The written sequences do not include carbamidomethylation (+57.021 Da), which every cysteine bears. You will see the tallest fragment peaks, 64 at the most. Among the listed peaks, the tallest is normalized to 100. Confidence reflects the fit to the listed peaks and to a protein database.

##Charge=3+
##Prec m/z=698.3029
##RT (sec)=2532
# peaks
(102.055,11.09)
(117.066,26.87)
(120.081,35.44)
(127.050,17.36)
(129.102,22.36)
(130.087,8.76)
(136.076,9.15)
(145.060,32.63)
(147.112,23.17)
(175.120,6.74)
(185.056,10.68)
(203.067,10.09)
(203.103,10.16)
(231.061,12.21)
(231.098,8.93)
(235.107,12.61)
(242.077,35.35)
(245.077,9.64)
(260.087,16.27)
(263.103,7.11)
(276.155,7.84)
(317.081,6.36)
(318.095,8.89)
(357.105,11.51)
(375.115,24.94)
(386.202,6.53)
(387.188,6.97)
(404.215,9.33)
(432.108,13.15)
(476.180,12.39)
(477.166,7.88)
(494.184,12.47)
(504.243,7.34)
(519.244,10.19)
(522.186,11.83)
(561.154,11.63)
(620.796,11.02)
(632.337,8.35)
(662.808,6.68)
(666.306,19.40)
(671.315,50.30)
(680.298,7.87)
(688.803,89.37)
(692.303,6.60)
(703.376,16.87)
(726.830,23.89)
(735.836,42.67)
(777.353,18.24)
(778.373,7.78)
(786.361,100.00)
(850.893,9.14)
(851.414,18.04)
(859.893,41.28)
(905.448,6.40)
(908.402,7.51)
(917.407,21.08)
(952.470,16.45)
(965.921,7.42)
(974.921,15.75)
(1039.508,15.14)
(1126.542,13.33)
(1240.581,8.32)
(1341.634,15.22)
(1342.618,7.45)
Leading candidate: GSDDFTETNSSTGKFDQEK (0.99)
Monoisotopic mass: 2091.8869 Da
Cleavages seen: 16 of 18
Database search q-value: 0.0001
Neutral mass: 2091.887 Da
Order not shown by the fragments: G1-S2, G13-K14
Peak assignments: 786.361: y(14) 2+; 671.315: y(12) 2+; 735.836: y(13) 2+; 859.893: y(15) 2+; 120.081: Imm-F; 242.077: b(3)-H2O; 145.060: b(2); 117.066: a(2); 375.115: b(4); 726.830: y(13)-H2O 2+; 147.112: y(1); 129.102: y(1)-H2O; 917.407: y(16) 2+; 666.306: y(5); 777.353: y(14)-H2O 2+; 851.414: y(7); 127.050: b(2)-H2O; 952.470: y(8); 260.087: b(3); 974.921: y(17) 2+; 1341.634: y(12); 1039.508: y(9); 1126.542: y(10); 235.107: int. DF-CO; 494.184: a(5); 231.061: int. DD; 522.186: b(5); 357.105: b(4)-H2O; 102.055: Imm-E; 620.796: y(11) 2+; 185.056: int. SD-H2O; 519.244: y(4); 203.103: int. TE-CO; 203.067: int. SD; 404.215: y(3); 850.893: y(15)-H2O 2+; 231.098: int. TE; 318.095: int. SDD; 130.087: y(1)-NH3; 1240.581: y(11); 276.155: y(2); 908.402: y(16)-H2O 2+; 965.921: y(17)-H2O 2+; 263.103: int. DF; 387.188: y(3)-NH3; 662.808: y(12)-NH3 2+; 692.303: precursor-H2O 3+; 386.202: y(3)-H2O

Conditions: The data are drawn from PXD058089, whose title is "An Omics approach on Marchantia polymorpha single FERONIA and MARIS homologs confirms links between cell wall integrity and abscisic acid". This sample is of Marchantia polymorpha origin. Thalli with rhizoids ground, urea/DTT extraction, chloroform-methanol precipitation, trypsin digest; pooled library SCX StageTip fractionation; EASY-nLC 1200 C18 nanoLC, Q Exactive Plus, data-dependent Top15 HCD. Enzyme used for proteolysis: trypsin. The peptide ions were fragmented by HCD; the mass spectrometer was Q Exactive Plus.